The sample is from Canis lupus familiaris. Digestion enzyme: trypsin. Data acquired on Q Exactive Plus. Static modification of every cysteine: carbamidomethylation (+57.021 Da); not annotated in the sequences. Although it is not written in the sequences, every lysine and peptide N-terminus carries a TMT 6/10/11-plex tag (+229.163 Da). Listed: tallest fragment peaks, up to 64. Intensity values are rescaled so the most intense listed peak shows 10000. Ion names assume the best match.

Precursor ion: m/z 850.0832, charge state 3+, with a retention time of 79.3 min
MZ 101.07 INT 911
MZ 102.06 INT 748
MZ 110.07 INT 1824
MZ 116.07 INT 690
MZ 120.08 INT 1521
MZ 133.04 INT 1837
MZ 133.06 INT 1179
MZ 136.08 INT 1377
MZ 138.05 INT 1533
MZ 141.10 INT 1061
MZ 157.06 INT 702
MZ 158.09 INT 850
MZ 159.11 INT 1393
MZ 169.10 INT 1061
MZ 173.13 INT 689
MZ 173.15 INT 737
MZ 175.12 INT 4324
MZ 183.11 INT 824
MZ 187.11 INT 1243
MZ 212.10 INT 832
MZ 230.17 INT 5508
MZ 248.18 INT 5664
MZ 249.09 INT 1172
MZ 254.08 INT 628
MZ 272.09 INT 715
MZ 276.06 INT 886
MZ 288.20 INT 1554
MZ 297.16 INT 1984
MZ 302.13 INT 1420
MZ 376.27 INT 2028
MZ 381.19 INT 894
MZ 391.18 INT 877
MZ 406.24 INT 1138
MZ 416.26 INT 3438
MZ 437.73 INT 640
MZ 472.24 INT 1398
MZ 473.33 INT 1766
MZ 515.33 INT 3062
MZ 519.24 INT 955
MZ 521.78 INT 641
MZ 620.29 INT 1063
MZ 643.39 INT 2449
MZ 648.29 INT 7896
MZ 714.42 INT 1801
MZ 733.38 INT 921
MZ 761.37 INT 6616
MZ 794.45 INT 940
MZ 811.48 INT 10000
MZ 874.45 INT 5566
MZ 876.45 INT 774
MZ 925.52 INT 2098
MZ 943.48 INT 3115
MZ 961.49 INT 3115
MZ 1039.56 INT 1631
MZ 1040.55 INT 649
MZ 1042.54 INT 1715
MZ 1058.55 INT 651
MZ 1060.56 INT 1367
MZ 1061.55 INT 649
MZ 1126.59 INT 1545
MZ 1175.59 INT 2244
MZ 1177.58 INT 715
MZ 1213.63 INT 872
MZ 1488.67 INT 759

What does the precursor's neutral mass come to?
Applying (m/z − 1.00728) × 3 yields 2547.228 Da.

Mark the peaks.
175.12	y1+
288.20	y2+
416.26	y3+
515.33	y4+
643.39	y5+
714.42	y6+
811.48	y7+
406.24	y7++
925.52	y8+
1039.56	y9+
1126.59	y10+
1213.63	y11+
1488.67	y13+
519.24	b2+
648.29	b3+
761.37	b4+
874.45	b5+
961.49	b6+
1060.56	b7+
1175.59	b8+
158.09	y1-NH3+
794.45	y7-NH3+
943.48	b6-H2O+
1042.54	b7-H2O+
620.29	a3+
733.38	a4+
141.10	int(PA-CO)
159.11	int(SV-CO)
169.10	int(PA)
187.11	int(SV)
212.10	int(NP)
276.06	int(DC)
297.16	int(PAQ)
302.13	int(SVD)
101.07	imm(Q)
102.06	imm(E)
133.04	imm(C(cam))
230.17	tag ion

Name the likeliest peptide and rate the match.
CQ[Deamidated]EILSVDCSSNNPAQVQLR
Confidence: secure